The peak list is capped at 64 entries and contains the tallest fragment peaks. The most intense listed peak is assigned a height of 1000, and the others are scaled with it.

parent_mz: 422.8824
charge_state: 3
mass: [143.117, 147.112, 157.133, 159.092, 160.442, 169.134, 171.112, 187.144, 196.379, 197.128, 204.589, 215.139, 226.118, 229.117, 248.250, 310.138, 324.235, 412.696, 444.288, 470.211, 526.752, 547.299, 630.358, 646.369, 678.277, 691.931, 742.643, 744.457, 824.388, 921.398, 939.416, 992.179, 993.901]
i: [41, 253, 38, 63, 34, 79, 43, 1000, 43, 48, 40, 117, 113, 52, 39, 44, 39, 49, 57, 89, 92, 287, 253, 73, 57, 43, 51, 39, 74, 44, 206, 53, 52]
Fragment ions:
y1	147.112
y7	824.388
y7^2	412.696
y8	939.416
y8^2	470.211
y9^2	526.752
b2	215.139
y4-18	547.299
y8-18	921.398
b2-18	197.128
a2	187.144
LD internal	229.117
Call: LTLDN(deam)GSRFDK
Match confidence: likely
Neutral mass: 1265.625 Da

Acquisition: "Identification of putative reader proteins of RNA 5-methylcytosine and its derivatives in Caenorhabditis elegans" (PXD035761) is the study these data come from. In terms of species, the sample is from Caenorhabditis elegans. Recorded for this sample: material: whole worm lysate, RNA bait pulldown; time: gravid adult; medium: NGM plates with E. coli HB101. For digestion, trypsin was used. Source instrument: Q Exactive. Fragment m/z values are singly charged equivalents where a charge could be assigned, and as recorded otherwise.